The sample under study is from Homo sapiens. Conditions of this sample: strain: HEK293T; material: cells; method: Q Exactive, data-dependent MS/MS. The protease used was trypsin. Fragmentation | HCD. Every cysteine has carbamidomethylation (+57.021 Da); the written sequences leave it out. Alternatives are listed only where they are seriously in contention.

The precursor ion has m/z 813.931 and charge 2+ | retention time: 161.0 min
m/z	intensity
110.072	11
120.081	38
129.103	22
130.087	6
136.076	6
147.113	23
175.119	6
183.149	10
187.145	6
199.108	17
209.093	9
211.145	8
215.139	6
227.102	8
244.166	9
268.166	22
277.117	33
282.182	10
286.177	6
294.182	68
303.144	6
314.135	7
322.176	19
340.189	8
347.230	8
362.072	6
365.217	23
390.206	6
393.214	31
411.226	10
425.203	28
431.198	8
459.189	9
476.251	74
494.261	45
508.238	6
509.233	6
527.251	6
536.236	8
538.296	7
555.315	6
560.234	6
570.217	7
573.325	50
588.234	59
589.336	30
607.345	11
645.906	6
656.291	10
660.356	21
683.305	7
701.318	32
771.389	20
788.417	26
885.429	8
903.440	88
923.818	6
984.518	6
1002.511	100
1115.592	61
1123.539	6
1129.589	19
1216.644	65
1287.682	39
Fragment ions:
y1 +K	147.113
y3 +SL	347.230
y5 +PE	573.325
y6 +S	660.356
y7 +Q	788.417
y8 +D	903.440
y9 +V	1002.511
y10 +L	1115.592
y11 +T	1216.644
y12 +A	1287.682
b2 +EP	227.102
b3 +L	340.189
b4 +A	411.226
y1-H2O	129.103
y1-NH3	130.087
y5-H2O	555.315
y7-NH3	771.389
y8-H2O	885.429
b2-H2O	209.093
b3-H2O	322.176
b4-H2O	393.214
b5-H2O	494.261
b6-H2O	607.345
a2	199.108
internal PL-CO	183.149
internal TL-CO	187.145
internal PL	211.145
internal TL	215.139
internal LAT-H2O	268.166
internal PLA	282.182
internal LAT	286.177
internal SPE	314.135
Assignment: EPLATLVDQSPESLK 99%
Mods: none
Theoretical neutral mass: 1625.8512 Da
Taxon: Homo sapiens
Observed mass: 1625.847 Da